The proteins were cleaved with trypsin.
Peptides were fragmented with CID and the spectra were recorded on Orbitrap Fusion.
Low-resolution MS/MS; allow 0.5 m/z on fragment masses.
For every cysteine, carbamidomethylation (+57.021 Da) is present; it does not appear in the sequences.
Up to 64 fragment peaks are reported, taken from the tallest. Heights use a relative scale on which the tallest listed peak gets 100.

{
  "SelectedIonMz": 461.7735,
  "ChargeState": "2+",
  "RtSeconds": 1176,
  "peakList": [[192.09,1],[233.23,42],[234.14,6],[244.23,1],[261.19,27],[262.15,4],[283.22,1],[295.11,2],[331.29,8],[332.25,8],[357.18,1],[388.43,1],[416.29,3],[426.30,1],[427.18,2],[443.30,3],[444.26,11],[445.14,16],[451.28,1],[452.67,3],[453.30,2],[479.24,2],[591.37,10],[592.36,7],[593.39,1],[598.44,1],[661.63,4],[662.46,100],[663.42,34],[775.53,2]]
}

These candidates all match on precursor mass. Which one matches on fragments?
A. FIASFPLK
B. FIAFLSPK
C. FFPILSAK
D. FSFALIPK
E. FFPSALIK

Option B, FIAFLSPK.

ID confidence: very strong
Ion assignments:
- a(2), 233.23
- y(2), 244.23
- b(2), 261.19
- y(3), 331.29
- b(3), 332.25
- y(4)-18, 426.30
- y(4), 444.26
- precursor-18(2+), 452.67
- b(4), 479.24
- y(5), 591.37
- b(5), 592.36
- b(5) 13C, 593.39
- y(6), 662.46
- y(6) 13C, 663.42